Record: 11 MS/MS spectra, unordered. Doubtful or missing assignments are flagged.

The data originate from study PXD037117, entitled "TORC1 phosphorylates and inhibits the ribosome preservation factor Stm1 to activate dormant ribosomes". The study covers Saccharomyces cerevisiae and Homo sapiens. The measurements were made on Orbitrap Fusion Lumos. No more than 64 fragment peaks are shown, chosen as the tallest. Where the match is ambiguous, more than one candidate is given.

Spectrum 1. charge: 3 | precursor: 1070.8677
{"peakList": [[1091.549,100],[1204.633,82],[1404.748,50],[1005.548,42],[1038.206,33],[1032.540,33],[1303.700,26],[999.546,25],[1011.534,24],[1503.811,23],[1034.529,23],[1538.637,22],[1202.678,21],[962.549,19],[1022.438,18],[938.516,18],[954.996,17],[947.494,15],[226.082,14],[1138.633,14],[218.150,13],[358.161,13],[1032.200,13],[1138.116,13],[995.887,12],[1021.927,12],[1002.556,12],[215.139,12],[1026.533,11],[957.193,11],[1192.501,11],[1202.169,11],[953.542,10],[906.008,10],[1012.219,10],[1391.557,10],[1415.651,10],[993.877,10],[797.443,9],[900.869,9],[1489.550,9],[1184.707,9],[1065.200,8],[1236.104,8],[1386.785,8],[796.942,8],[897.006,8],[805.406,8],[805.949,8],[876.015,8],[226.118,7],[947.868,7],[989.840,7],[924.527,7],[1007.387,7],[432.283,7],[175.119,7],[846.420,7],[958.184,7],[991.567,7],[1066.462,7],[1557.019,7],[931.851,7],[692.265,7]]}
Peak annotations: no assignments
Top candidate: none found

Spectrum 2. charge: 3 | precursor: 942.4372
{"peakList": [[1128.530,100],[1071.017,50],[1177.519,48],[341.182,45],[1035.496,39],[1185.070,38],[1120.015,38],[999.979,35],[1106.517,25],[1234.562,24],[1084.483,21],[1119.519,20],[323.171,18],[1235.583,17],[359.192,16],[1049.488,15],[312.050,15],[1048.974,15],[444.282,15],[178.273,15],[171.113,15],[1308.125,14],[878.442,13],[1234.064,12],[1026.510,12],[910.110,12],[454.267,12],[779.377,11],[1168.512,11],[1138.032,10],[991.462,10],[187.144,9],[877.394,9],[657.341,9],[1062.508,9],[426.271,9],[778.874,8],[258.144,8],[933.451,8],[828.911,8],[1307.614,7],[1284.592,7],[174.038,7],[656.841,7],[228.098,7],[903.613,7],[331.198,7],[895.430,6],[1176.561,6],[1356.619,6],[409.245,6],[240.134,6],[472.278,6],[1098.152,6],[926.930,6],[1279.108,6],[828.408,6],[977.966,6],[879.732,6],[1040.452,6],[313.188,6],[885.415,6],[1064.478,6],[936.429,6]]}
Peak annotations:
877.394 y14^2
926.930 y15^2
991.462 y16^2
1048.974 y17^2
1084.483 y18^2
1120.015 y19^2
1177.519 y20^2
1234.064 y21^2
1284.592 y22^2
1356.619 y24^2
171.113 b2
258.144 b3
359.192 b4
472.278 b5
656.841 y11-H3PO4^2
778.874 y13-H3PO4^2
828.408 y14-H3PO4^2
999.979 y17-H3PO4^2
1040.452 y17-NH3^2
1035.496 y18-H3PO4^2
1071.017 y19-H3PO4^2
1128.530 y20-H3PO4^2
1168.512 y20-H2O^2
1185.070 y21-H3PO4^2
1235.583 y22-H3PO4^2
1279.108 y23-H3PO4^2
1307.614 y24-H3PO4^2
240.134 b3-H2O
341.182 b4-H2O
454.267 b5-H2O
331.198 a4
444.282 a5
936.429 precursor-H2O^3
657.341 y11-H3PO4^2 isotope
779.377 y13-H3PO4^2 isotope
828.911 y14-H3PO4^2 isotope
1049.488 y17^2 isotope
1234.562 y21^2 isotope
1308.125 y24-H3PO4^2 isotope
Top candidate: LGSTIDAADEVVEDNTSQS[+79.9663]QRRPEK
Est. probability: 40%
Close rivals: LGSTIDAADEVVEDNTS[+79.9663]QSQRRPEK [35%]; LGSTIDAADEVVEDNT[+79.9663]SQSQRRPEK [20%]

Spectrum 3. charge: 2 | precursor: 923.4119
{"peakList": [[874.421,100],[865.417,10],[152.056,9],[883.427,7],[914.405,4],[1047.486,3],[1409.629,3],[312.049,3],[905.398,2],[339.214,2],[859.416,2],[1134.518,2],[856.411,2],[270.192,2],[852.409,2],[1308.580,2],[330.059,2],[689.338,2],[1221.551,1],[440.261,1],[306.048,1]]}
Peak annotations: no assignments
Top candidate: unidentified

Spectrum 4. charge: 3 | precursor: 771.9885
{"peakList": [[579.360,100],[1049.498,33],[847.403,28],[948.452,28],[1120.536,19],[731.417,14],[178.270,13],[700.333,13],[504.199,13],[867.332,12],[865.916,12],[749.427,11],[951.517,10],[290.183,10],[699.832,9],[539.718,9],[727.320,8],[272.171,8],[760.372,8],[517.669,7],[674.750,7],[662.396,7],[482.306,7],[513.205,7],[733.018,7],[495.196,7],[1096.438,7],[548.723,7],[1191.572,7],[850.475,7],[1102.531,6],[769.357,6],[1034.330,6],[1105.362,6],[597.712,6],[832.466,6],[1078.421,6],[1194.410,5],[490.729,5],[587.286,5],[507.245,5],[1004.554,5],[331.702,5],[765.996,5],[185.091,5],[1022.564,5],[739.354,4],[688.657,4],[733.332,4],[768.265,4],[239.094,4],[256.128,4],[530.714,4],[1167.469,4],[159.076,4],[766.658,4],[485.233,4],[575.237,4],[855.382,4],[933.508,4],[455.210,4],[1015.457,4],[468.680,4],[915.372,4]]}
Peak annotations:
272.171 y2
482.306 y4
579.360 y5
290.183 y5^2
760.372 y6
847.403 y7
948.452 y8
1049.498 y9
1120.536 y10
1191.572 y11
1194.410 b11
597.712 b11^2
662.396 y6-H3PO4
331.702 y6-H3PO4^2
749.427 y7-H3PO4
850.475 y8-H3PO4
951.517 y9-H3PO4
1022.564 y10-H3PO4
1102.531 y10-H2O
587.286 y11-H2O^2
768.265 b7-H3PO4
867.332 b8-H3PO4
1034.330 b9-H2O
517.669 b9-H2O^2
1105.362 b10-H2O
513.205 b10-H3PO4^2
1096.438 b11-H3PO4
548.723 b11-H3PO4^2
1167.469 b12-H3PO4
674.750 b13-H2O^2
159.076 internal-SA
Top candidate: S[+79.9663]S[+79.9663]SSRNSVSAAATTST[+79.9663]PPLPR
Est. probability: 15%
Close rivals: S[+79.9663]SSSRNS[+79.9663]VSAAATTST[+79.9663]PPLPR [15%]; S[+79.9663]SSS[+79.9663]RNSVSAAATTST[+79.9663]PPLPR [10%]; SS[+79.9663]SSRNS[+79.9663]VSAAATTST[+79.9663]PPLPR [10%]

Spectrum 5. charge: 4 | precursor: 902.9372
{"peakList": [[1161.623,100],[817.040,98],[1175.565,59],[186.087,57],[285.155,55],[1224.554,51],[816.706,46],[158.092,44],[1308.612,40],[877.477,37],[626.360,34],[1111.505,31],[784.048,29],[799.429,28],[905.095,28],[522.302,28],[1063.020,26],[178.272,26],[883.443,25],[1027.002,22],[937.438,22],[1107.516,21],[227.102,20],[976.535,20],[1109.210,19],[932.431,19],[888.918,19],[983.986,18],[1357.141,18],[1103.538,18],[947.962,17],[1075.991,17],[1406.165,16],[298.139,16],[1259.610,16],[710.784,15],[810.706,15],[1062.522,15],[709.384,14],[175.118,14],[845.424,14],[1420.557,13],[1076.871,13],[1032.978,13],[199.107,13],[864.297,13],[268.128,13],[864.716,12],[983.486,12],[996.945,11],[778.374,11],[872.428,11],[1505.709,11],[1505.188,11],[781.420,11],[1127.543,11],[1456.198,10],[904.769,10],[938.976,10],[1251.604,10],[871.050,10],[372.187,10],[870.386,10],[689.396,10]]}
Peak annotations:
175.118 y1
522.302 y4
888.918 y15^2
932.431 y16^2
996.945 y17^2
1075.991 y19^2
1111.505 y20^2
1224.554 y22^2
816.706 y22^3
1308.612 y24^2
905.095 y25^3
937.438 y26^3
186.087 b2
285.155 b3
372.187 b4
799.429 b8
1161.623 b12
1107.516 y9-H3PO4
947.962 y17-H3PO4^2
983.486 y18-H3PO4^2
1027.002 y19-H3PO4^2
1062.522 y20-H3PO4^2
1175.565 y22-H3PO4^2
1259.610 y24-H3PO4^2
268.128 b3-NH3
781.420 b8-H2O
158.092 a2
199.107 internal-PT
227.102 internal-PE
298.139 internal-APE
817.040 y22^3 isotope
983.986 y18-H3PO4^2 isotope
1063.020 y20-H3PO4^2 isotope
Top candidate: NAVSTKPTPPPAPEASAESGLSSKVHS[+79.9663]YTDLAYR
Est. probability: 75%
Close rivals: NAVSTKPTPPPAPEASAESGLSSKVHSYT[+79.9663]DLAYR [15%]

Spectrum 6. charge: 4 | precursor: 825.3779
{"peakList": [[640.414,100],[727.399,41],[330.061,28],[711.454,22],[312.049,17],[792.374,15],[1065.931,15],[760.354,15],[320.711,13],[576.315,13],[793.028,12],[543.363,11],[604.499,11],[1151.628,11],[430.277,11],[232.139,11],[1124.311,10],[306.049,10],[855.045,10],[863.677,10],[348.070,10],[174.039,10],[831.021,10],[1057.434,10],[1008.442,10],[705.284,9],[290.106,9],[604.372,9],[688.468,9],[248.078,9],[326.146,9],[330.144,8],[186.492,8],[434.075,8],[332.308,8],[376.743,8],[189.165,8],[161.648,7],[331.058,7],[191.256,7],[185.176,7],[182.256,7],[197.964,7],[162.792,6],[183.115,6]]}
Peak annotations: no assignments
Top candidate: no confident match

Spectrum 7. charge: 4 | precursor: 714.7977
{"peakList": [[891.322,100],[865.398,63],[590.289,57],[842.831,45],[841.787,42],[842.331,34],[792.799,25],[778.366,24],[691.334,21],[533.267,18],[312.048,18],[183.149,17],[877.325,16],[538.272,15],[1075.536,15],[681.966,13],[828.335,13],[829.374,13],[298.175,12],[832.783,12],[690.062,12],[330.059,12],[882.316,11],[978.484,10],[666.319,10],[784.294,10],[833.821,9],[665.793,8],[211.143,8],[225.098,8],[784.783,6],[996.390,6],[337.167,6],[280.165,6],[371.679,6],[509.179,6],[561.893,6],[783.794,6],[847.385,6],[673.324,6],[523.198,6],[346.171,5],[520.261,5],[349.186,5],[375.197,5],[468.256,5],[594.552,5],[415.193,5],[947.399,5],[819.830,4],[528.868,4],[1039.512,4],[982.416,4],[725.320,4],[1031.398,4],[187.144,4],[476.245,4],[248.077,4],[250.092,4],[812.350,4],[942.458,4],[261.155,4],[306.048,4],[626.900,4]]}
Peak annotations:
261.155 y2
375.197 y3
476.245 y4
533.267 y5
590.289 y6
691.334 y7
346.171 y7^2
778.366 y8
865.398 y9
978.484 y10
1075.536 y11
538.272 y11^2
225.098 b2
841.787 b14^2
891.322 b15^2
594.552 b15^3
626.900 b16^3
996.390 b17^2
673.324 y7-H2O
337.167 y7-H2O^2
847.385 y9-H2O
509.179 b9-H3PO4^2
792.799 b14-H3PO4^2
832.783 b14-H2O^2
842.331 b15-H3PO4^2
882.316 b15-H2O^2
947.399 b17-H3PO4^2
1031.398 b18-NH3^2
183.149 internal-PI-CO
211.143 internal-PI
280.165 internal-PIS-H2O
298.175 internal-PIS
842.831 b15-H3PO4^2 isotope
Top candidate: HSDS[+79.9663]YSDNETNHTNVPISSTGGTNNK
Est. probability: 50%
Close rivals: HSDSYS[+79.9663]DNETNHTNVPISSTGGTNNK [35%]; HS[+79.9663]DSYSDNETNHTNVPISSTGGTNNK [5%]

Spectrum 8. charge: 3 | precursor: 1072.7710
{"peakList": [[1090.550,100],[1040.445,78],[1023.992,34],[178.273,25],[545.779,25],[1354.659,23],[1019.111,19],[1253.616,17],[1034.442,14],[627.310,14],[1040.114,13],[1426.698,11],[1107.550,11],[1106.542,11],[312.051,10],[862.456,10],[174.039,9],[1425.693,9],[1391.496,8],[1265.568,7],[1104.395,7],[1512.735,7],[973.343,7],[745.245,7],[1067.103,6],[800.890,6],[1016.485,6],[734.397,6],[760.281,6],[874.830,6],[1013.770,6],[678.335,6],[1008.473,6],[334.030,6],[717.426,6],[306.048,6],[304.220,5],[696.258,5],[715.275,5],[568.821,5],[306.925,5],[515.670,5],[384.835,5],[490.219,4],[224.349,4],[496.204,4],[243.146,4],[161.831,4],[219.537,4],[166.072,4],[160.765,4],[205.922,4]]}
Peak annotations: no assignments
Top candidate: no peptide assigned

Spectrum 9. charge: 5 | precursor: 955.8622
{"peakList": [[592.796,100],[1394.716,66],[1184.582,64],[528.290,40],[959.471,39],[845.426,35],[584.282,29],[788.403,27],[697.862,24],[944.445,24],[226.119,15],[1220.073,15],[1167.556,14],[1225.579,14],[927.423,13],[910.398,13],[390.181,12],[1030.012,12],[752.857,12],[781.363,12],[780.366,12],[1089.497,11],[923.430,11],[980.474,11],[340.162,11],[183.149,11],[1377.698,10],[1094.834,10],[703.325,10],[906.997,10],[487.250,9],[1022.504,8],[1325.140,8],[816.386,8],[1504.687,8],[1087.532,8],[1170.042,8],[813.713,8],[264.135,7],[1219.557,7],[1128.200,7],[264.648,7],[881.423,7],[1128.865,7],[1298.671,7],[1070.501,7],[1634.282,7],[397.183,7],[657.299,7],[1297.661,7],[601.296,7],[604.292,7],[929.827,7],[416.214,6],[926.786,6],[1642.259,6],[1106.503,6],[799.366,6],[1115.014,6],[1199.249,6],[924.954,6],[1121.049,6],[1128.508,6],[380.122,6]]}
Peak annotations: no assignments
Top candidate: unknown

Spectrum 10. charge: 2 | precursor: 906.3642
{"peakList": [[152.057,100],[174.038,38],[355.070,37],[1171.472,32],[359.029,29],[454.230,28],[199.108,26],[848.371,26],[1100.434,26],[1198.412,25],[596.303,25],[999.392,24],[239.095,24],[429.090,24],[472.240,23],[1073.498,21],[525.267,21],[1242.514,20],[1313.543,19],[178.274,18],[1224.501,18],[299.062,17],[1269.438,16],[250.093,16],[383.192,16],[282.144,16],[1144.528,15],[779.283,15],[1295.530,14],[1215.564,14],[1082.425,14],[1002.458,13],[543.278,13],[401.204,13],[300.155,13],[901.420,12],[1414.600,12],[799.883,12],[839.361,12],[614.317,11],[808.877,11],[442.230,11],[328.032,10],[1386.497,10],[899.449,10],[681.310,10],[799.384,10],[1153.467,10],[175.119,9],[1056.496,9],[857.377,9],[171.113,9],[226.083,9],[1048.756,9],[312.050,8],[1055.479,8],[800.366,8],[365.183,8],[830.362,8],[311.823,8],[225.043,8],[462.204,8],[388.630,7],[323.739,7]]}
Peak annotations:
175.119 y1
1198.412 y10
199.108 b2
300.155 b3
401.204 b4
472.240 b5
543.278 b6
614.317 b7
999.392 y9-H3PO4
1100.434 y10-H3PO4
1171.472 y11-H3PO4
1242.514 y12-H3PO4
1313.543 y13-H3PO4
1414.600 y14-H3PO4
282.144 b3-H2O
383.192 b4-H2O
454.230 b5-H2O
525.267 b6-H2O
596.303 b7-H2O
899.449 b10-H2O
1153.467 b12-H3PO4
171.113 a2
857.377 precursor-H3PO4^2
442.230 internal-PTTAA
Top candidate: TPTTAAATTTS[+79.9663]S[+79.9663]NANSR
Est. probability: 30%
Close rivals: TPTTAAATTT[+79.9663]SS[+79.9663]NANSR [20%]; TPTTAAATTT[+79.9663]S[+79.9663]SNANSR [15%]; TPTTAAATT[+79.9663]TSS[+79.9663]NANSR [15%]

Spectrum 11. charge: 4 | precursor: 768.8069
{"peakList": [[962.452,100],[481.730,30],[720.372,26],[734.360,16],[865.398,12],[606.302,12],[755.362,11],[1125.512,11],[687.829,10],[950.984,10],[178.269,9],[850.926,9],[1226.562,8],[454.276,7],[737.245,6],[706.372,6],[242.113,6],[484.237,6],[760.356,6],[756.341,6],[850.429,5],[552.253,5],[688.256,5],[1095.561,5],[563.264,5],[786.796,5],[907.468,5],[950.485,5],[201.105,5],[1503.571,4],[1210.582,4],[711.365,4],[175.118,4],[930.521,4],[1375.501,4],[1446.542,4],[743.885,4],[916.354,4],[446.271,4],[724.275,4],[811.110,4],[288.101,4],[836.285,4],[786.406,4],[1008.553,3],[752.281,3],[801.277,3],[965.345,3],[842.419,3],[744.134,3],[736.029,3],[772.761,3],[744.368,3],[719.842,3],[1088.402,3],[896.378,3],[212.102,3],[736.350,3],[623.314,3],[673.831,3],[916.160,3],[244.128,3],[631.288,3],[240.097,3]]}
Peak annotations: no assignments
Top candidate: none found